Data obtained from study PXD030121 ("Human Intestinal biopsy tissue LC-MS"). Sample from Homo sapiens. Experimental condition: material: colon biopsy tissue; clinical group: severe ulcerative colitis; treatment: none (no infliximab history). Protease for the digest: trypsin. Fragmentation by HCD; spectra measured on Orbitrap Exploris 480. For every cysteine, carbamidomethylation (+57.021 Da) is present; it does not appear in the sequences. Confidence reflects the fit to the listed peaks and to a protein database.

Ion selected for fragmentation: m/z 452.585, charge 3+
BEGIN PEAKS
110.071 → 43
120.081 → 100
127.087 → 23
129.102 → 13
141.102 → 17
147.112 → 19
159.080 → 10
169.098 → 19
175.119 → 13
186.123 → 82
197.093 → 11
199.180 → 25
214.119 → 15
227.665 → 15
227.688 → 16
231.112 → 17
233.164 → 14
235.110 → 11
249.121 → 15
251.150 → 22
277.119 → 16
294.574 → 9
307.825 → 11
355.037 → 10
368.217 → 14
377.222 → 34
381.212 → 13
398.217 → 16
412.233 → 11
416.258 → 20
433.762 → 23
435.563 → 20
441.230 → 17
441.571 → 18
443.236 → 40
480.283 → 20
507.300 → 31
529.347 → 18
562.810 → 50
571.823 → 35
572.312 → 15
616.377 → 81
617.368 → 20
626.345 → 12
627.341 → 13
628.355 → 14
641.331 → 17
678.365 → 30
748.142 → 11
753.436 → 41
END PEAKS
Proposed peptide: NVEFIHSLLQR
Estimated probability: 0.99
Alternative assignments: none found
Modified residues: none
Elemental formula: C61H98N18O17
Calculated monoisotopic mass: 1354.7357 Da
Share of listed intensity explained: 58%
Backbone bonds with an ion: 8 of 10
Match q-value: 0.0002
From protein: Protein DOP1B (DOP1B, Q9Y3R5)
Location: 1370-1380
Species: Homo sapiens
Assignments:
y1 +R 175.12
y3 +LQ 416.26
y4 +L 529.35
y5 +S 616.38
y6 +H 753.44
y6(2+) 377.22
y7(2+) +I 433.76
y8(2+) +F 507.30
y9(2+) +E 571.82
b2 +NV 214.12
y6-H2O(2+) 368.22
y9-H2O(2+) 562.81
b2-NH3 197.09
a2 186.12
internal-EF-CO 249.12
internal-IH 251.15
internal-EF 277.12
internal-FIH 398.22
immonium H 110.07
immonium F 120.08